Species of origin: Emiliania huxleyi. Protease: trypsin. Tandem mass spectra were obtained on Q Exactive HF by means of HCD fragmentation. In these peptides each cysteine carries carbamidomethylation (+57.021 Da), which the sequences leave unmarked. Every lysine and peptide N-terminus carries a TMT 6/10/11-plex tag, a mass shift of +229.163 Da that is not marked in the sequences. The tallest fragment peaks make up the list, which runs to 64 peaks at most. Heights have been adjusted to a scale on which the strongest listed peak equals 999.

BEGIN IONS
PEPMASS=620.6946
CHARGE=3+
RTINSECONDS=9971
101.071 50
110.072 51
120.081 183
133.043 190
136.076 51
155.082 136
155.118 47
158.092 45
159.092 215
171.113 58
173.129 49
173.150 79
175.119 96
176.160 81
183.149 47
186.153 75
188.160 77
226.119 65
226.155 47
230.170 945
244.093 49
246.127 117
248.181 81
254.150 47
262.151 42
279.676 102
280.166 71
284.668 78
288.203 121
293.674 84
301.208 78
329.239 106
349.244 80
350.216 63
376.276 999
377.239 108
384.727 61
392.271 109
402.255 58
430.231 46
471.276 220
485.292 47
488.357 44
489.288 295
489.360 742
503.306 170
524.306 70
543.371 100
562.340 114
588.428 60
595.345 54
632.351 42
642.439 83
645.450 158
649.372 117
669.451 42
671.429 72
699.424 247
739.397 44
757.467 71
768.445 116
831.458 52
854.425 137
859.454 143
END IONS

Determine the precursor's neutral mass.
Computed: 1859.062 Da. Method: (m/z − 1.00728) × 3.

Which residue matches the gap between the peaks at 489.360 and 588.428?
It works out to 99.068, which fits valine (V) (residue mass 99.068).

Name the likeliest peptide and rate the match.
ATSPLCIGADGVIK
Confidence: 99%

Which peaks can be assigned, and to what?
C(cam) immonium	133.043
intact tag	230.170
int. GAD	244.093
b1	301.208
y1	376.276
b2	402.255
b3-H2O	471.276
b3	489.288
y2	489.360
y3	588.428
y4	645.450
a5	671.429
b5	699.424
a6	831.458
b6	859.454